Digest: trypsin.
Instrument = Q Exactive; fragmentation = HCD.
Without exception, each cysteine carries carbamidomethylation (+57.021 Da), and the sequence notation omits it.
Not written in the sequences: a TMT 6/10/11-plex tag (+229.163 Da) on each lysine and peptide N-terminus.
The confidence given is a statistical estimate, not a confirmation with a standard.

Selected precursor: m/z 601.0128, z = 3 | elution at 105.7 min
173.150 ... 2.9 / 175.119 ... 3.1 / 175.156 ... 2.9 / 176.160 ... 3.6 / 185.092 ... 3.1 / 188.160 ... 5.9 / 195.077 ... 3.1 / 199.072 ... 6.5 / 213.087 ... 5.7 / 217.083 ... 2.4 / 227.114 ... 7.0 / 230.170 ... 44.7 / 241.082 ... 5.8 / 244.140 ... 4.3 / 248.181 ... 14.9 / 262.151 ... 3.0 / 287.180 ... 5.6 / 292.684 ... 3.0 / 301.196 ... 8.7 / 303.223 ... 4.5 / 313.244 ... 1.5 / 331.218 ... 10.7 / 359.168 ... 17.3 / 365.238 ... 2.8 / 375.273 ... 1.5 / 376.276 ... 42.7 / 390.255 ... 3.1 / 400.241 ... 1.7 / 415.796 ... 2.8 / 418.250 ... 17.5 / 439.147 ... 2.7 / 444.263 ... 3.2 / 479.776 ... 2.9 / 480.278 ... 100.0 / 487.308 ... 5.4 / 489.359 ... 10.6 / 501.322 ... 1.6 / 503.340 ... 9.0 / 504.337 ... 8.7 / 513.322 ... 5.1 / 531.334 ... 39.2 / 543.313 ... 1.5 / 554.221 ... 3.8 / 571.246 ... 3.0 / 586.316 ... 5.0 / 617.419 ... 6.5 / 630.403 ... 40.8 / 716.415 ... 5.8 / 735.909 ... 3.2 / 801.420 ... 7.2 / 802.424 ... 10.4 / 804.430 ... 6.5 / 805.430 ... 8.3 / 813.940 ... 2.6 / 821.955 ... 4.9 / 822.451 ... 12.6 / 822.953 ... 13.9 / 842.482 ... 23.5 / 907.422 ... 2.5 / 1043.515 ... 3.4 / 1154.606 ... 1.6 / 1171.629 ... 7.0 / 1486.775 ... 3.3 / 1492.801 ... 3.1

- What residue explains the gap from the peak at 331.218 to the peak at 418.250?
  The match is serine (S): gap 87.032, residue mass 87.032.

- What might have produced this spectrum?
    TSLVPDSRDPQK | 99%

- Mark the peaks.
  y1 = 376.276, y2 = 504.337, y3^2+ = 301.196, y4 = 716.415, y6^2+ = 480.278, y8 = 1171.629, y8^2+ = 586.316, y11^2+ = 735.909, b1 = 331.218, b2 = 418.250, b3 = 531.334, b4 = 630.403, b6 = 842.482, b8^2+ = 543.313, y2-NH3 = 487.308, y3-NH3^2+ = 292.684, y8-NH3 = 1154.606, b2-H2O = 400.241, b3-H2O = 513.322, a1 = 303.223, a2 = 390.255, a3 = 503.340, PD-CO internal = 185.092, PD internal = 213.087, SR internal = 244.140, DSR internal = 359.168, PDSRD internal = 571.246, whole tag = 230.170

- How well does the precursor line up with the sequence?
  Since the calculated m/z is 601.0122, the error works out to +1.0 ppm.

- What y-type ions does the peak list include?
  y1, y2, y3, y4, y6, y8 and y11.

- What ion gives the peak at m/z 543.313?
  That's b8^2+ at m/z 543.313, in other words the first 8 residues (TSLVPDSR), charge 2+.